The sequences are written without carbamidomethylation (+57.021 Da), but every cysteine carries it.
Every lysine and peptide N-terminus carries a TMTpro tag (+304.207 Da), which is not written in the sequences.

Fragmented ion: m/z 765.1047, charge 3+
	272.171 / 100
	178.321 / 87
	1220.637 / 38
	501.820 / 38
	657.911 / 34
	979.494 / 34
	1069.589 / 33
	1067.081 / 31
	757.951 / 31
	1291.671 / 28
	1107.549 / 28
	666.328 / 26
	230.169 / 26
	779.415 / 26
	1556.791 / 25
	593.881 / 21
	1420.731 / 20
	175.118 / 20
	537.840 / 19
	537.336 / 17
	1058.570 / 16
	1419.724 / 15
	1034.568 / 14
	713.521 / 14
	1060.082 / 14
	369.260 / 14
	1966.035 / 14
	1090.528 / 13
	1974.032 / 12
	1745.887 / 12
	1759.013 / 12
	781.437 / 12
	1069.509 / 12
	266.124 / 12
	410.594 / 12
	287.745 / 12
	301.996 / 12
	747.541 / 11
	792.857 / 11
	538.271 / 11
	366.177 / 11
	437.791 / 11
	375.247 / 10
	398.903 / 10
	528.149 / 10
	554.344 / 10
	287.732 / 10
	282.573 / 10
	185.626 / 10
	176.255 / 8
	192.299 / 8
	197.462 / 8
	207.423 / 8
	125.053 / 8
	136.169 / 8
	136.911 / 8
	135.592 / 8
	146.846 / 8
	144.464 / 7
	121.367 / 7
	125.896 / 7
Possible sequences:
#1 KHQALQAEIAGHEPR	0.99
PTMs: only the fixed ones
Calculated monoisotopic mass: 2292.2948 Da
Explained intensity: 52%
Bonds covered: 11 of 14
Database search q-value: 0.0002
From protein: Spectrin alpha chain, non-erythrocytic 1 (SPTAN1, Q13813)
Residues: 825-839
Species: Homo sapiens
Precursor neutral mass: 2292.292 Da
Assigned peaks: y1 = 175.12, int(HQ) = 266.12, y2 = 272.17, b1^2 = 369.26, b2^2 = 437.79, b3^2 = 501.82, b4^2 = 537.34, b4^2+i = 537.84, y4 = 538.27, b5^2 = 593.88, b6^2 = 657.91, y6 = 666.33, b8^2 = 757.95, y7 = 779.42, y9 = 979.49, y10-NH3 = 1090.53, y10 = 1107.55, y11 = 1220.64, y12 = 1291.67, y13 = 1419.72, y13+i = 1420.73, y14 = 1556.79

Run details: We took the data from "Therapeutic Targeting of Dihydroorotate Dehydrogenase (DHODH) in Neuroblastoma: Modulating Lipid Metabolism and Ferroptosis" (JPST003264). The sample was taken from Homo sapiens. The sample: strain: SK-N-BE(2)C; material: cells; medium: DMEM with 10% fetal bovine serum; mixed conditions: Regorafenib vs DMSO vehicle, DHODH shRNA knockdown vs LacZ control; fraction: fraction 7. Digestion enzyme: trypsin. Fragmentation was carried out by HCD, with Orbitrap Fusion Lumos as the instrument.